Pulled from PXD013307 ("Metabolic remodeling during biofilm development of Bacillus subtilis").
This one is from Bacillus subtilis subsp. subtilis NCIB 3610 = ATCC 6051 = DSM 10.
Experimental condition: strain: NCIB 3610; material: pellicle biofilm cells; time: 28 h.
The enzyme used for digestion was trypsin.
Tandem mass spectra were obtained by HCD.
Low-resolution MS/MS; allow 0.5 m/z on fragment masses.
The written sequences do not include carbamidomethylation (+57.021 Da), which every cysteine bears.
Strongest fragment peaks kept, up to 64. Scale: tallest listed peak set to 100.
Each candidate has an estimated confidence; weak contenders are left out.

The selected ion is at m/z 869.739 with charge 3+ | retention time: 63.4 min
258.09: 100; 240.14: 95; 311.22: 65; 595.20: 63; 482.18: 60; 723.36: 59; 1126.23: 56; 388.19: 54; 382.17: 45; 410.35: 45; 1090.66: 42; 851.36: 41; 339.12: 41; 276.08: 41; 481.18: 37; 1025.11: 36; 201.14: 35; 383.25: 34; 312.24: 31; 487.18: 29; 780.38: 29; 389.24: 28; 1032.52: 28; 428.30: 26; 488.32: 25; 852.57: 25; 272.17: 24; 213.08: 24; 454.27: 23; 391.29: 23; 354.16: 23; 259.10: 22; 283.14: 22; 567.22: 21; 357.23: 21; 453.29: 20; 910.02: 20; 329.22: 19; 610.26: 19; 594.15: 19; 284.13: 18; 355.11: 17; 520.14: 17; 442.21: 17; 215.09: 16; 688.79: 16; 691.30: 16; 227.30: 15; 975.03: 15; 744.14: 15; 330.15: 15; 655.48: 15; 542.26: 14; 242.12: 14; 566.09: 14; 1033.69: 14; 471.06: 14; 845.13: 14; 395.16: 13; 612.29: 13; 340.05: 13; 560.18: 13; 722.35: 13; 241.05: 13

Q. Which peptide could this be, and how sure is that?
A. GVTVAMTEEEAIACLHDFLEDEK
Assignment confidence: high

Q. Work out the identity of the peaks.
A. 258.09 is b3, 240.14 is b3-H2O, 1126.23 is y19 2+, 1090.66 is y18 2+, 339.12 is b4-H2O, 276.08 is y2, 1025.11 is y17 2+, 780.38 is y6, 1032.52 is y8, 428.30 is b5, 391.29 is y3, 357.23 is b4, 910.02 is y15 2+, 329.22 is a4, 520.14 is y4, 688.79 is y11 2+, 1033.69 is y8 isotope, 560.18 is b11 2+